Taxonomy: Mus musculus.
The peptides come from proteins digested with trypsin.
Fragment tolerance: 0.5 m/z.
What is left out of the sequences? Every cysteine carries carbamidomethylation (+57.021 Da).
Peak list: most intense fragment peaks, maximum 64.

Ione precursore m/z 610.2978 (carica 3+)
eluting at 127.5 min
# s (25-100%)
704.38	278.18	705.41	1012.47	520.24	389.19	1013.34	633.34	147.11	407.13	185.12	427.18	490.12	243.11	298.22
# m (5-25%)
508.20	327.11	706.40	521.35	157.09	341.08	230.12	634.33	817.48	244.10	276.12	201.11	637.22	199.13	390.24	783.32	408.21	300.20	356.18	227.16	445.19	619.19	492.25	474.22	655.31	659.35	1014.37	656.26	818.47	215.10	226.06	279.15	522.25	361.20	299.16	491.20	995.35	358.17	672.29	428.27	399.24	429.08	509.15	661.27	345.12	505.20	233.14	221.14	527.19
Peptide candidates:
1. YN[Deamidated]GATFQNDIALIEMK (0.98)
Modified residues: deamidation on N2
Elemental formula: C81H125N19O27S
Precursor error: +0.1 ppm
Matched intensity: 51%
Bond coverage: 8 of 15
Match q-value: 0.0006
Protein match: Complement factor I (Cfi, Q61129)
Order not fixed by the main ion series: Y1-T5, F6-Q7, N8-D9, I13-E14
Fragment matches: 147.11 [y1]; 278.18 [y2]; 389.19 [y3-H2O or b4-H2O]; 407.13 [y3 or b4]; 508.20 [b5]; 509.15 [b5 isotope]; 520.24 [y4]; 521.35 [y4 isotope]; 633.34 [y5]; 634.33 [y5 isotope]; 637.22 [b6-H2O]; 655.31 [b6 or b12²⁺]; 661.27 [y11²⁺]; 704.38 [y6]; 705.41 [y6 isotope]; 783.32 [b7]; 817.48 [y7]; 818.47 [y7 isotope]; 1012.47 [b9]; 1013.34 [b9 isotope]